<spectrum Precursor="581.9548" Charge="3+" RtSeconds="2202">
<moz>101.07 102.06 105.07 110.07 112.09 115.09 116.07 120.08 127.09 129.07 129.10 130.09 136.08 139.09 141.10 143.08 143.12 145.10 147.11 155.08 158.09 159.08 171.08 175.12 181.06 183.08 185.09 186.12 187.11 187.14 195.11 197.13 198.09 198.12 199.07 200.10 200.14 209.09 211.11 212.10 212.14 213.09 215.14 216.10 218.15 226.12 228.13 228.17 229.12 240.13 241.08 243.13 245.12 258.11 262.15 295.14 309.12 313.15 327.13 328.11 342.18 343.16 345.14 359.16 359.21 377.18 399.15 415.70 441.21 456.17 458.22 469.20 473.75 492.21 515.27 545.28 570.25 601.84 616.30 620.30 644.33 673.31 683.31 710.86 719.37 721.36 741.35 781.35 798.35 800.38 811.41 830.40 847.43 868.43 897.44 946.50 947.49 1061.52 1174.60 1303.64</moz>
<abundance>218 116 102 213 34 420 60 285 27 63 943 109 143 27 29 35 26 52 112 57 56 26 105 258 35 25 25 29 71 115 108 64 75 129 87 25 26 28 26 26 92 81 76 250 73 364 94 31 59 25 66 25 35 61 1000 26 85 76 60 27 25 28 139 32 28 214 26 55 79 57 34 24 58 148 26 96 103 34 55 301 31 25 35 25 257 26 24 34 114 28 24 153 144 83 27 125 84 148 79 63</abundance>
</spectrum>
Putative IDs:
  PQSQELDVQVKDDSR | 0.99
Elemental formula: C71H118N22O29
Error: -0.5 ppm
Explained intensity: 52%
Source protein: Extended synaptotagmin-1 (ESYT1, Q9BSJ8)
Location: 536-550
Protein's organism: Homo sapiens
Precursor neutral mass: 1742.843 Da
Ions assigned:
262.15  y2+
226.12  b2+
620.30  y5+
175.12  y1+
719.37  y6+
216.10  internal-QS
101.07  Q immonium
377.18  y3+
830.40  y7-NH3+
1061.52  y9+
492.21  y4+
847.43  y7+
345.14  internal-SQE
198.12  a2+
946.50  y8+
102.06  E immonium
570.25  b5+
228.13  internal-VQ
441.21  b4+
1174.60  y10+
215.14  internal-EL-CO
313.15  b3+
198.09  internal-QS-H2O
1303.64  y11+
258.11  internal-QE
327.13  internal-SQE-H2O
229.12  internal-LD
473.75  y8++
158.09  y1-NH3+
415.70  y7-NH3++
245.12  y2-NH3+
458.22  internal-SQEL
112.09  R-NH3 immonium
228.17  internal-VK
343.16  internal-DVQ
209.09  b2-NH3+
897.44  b8+
200.14  internal-VQ-CO
295.14  b3-H2O+
243.13  internal-EL

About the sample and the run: The sample material stems from Homo sapiens. Recorded for this sample: material: peripheral blood mononuclear cells; treatment: inflammatory stimulation; extract: cytoplasmic protein fraction; method: Q Exactive, shotgun LC-MS/MS. Method used for fragmentation: HCD.